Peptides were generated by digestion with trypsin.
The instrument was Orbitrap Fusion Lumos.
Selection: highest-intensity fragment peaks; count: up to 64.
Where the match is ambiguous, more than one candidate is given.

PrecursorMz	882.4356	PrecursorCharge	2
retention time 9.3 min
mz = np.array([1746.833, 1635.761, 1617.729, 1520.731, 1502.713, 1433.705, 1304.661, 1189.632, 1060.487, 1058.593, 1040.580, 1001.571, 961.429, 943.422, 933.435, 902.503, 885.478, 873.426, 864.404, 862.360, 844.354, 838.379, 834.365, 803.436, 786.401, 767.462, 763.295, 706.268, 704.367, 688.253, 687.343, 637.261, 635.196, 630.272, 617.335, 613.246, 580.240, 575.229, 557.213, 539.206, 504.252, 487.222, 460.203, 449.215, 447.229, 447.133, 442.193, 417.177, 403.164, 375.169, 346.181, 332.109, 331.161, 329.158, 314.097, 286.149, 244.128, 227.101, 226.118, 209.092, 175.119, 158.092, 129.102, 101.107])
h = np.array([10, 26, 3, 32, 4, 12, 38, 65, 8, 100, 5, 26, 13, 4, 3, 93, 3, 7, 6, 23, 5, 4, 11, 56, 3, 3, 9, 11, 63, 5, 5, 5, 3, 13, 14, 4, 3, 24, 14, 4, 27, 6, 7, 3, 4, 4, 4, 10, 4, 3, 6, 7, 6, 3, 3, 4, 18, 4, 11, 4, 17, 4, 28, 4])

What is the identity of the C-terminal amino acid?
Arginine (R).

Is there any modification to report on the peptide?
No.

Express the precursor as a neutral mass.
1762.857 Da, calculated as (m/z − 1.00728) × 2.

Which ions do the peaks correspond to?
y(1) +R at 175.119 | y(3) +GN at 346.181 | y(4) +T at 447.229 | y(5) +G at 504.252 | y(6) +L at 617.335 | y(7) +S at 704.367 | y(8) +V at 803.436 | y(9) +V at 902.503 | y(10) +V at 1001.571 | y(11) +G at 1058.593 | y(12) +M at 1189.632 | y(13) +D at 1304.661 | y(14) +E at 1433.705 | y(15) +S at 1520.731 | y(16) +D at 1635.761 | b(2) +KD at 244.128 | b(3) +S at 331.161 | b(4) +E at 460.203 | b(5) +D at 575.229 | b(6) +M at 706.268 | b(7) +G at 763.295 | b(8) +V at 862.360 | b(9) +V at 961.429 | b(10) +V at 1060.487 | y(1)-NH3 at 158.092 | y(3)-NH3 at 329.158 | y(5)-NH3 at 487.222 | y(7)-NH3 at 687.343 | y(8)-NH3 at 786.401 | y(9)-NH3 at 885.478 | y(11)-H2O at 1040.580 | y(15)-H2O at 1502.713 | b(2)-H2O at 226.118 | b(2)-NH3 at 227.101 | b(4)-H2O at 442.193 | b(5)-H2O at 557.213 | b(6)-H2O at 688.253 | b(8)-H2O at 844.354 | b(9)-H2O at 943.422 | a(1) at 101.107 | a(8) at 834.365 | a(9) at 933.435 | p-H2O++ at 873.426 | internal DSE-H2O at 314.097 | internal DSE at 332.109 | internal DMGV at 403.164 | internal DSED at 447.133

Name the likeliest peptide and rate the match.
  KDSEDMGVVVSLGTGNR, almost certain

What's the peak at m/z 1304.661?
m/z 1304.661 = y(13); the last 13 residues (DMGVVVSLGTGNR), charge 1+.

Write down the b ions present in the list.
b2, b3, b4, b5, b6, b7, b8, b9 and b10.